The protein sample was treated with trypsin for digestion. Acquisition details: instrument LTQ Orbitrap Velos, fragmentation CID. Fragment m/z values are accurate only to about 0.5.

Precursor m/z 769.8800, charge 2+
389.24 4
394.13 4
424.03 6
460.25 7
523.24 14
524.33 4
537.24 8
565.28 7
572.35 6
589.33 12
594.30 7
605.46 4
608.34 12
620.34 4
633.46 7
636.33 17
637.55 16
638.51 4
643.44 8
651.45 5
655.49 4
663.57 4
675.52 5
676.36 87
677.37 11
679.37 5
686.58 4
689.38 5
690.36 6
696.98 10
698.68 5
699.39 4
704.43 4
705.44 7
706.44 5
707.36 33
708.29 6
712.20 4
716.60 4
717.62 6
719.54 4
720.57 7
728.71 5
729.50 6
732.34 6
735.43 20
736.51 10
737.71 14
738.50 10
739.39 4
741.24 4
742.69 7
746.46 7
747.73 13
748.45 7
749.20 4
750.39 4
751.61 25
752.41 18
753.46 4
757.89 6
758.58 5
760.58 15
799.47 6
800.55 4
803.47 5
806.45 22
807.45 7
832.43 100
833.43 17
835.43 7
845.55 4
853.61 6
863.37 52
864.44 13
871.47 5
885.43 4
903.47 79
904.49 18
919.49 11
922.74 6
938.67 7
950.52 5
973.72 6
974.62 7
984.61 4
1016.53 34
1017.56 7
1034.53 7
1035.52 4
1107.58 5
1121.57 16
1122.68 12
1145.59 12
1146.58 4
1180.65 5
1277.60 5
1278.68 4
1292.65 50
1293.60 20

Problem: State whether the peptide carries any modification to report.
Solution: Reportable modification: yes; oxidation on M2.

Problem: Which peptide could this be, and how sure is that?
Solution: {"IM[Oxidation]FEIGGVSEDVAR": "very strong"}

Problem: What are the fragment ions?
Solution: 832.43 [y8], 676.36 [y6], 863.37 [b8], 707.36 [b6], 833.43 [y8 isotope], 864.44 [b8 isotope], 589.33 [y5], 677.37 [y6 isotope], 537.24 [b4], 460.25 [y4], 746.46 [b7-18], 708.29 [b6 isotope], 679.37 [a6], 871.47 [y9-18], 950.52 [b9], 689.38 [b6-18], 984.61 [y10-18]

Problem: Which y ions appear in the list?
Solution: y4, y5, y6 and y8.

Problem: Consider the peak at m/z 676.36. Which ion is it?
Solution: Peak m/z 676.36 -> y6: the last 6 residues (SEDVAR), charge 1+.

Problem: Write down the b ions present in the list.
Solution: b4, b6, b8 and b9.